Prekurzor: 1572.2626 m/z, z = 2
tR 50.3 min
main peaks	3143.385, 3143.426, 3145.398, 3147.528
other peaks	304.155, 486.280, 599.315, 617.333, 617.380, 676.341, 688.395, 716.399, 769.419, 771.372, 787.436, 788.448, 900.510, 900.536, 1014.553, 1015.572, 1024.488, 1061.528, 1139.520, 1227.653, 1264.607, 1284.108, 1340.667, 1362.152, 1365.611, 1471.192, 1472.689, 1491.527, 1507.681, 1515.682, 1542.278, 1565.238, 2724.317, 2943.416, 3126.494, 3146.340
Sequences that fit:
- SLGYPVVAINPNDPNVQPEDGYQQMIER: 0.90
Formula: C137H211N37O46S
Calculated monoisotopic mass: 3142.5030 Da
Error: +2.4 ppm
Share of listed intensity explained: 24%
Backbone bonds with an ion: 12 of 27
Taxon: Chryseobacterium nematophagum
Neutral mass: 3142.511 Da
Assigned peaks: 676.341 = y5; 1024.488 = y8; 1139.520 = y9; 1365.611 = y11; 1362.152 = y24++; 2943.416 = y26; 617.333 = b6; 716.399 = b7; 787.436 = b8; 900.510 = b9; 1014.553 = b10; 1340.667 = b13; 599.315 = b6-H2O; 769.419 = b8-H2O

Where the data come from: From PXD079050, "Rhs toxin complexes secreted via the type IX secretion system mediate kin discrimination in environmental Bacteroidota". The sample was prepared from Chryseobacterium nematophagum. Experimental condition: material: culture supernatant (secreted proteins); time: overnight culture; extract: TCA precipitation. The protease here was trypsin. Instrument used: timsTOF HT.